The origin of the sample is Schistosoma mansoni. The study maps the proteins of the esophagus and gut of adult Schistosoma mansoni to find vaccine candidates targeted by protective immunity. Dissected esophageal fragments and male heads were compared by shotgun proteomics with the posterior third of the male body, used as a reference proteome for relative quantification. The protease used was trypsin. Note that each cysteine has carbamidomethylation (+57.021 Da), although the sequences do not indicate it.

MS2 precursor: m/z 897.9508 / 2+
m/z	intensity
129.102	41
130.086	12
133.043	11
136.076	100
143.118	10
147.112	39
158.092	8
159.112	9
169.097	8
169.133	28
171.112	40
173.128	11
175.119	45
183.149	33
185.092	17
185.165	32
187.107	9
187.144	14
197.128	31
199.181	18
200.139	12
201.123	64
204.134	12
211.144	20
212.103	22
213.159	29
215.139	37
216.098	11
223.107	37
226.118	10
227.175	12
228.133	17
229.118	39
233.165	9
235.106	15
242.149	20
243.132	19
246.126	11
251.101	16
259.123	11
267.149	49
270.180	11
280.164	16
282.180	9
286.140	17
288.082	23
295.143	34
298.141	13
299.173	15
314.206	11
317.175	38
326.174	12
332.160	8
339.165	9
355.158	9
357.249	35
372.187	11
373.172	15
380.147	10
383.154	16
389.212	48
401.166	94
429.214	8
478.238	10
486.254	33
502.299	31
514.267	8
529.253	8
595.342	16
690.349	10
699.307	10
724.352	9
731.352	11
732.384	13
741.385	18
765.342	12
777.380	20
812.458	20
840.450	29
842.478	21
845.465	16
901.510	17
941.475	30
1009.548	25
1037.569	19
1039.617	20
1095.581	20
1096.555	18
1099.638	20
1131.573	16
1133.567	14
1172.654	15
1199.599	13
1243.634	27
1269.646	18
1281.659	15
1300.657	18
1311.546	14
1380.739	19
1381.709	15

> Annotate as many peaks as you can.
y1-H2O = 129.102 | y1-NH3 = 130.086 | imm Y = 136.076 | a2 = 143.118 | y1 = 147.112 | b2 = 171.112 | y2-NH3 = 187.107 | y2 = 204.134 | b3 = 286.140 | GDD internal = 288.082 | LNA internal = 299.173 | y4-NH3 = 372.187 | a4 = 373.172 | b4-H2O = 383.154 | y4 = 389.212 | b4 = 401.166 | y5 = 502.299 | y7 = 732.384 | y8 = 845.465 | y10 = 1095.581 | y11 = 1281.659

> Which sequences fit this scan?
1. LGDDIWSYLTELNAGK | 99%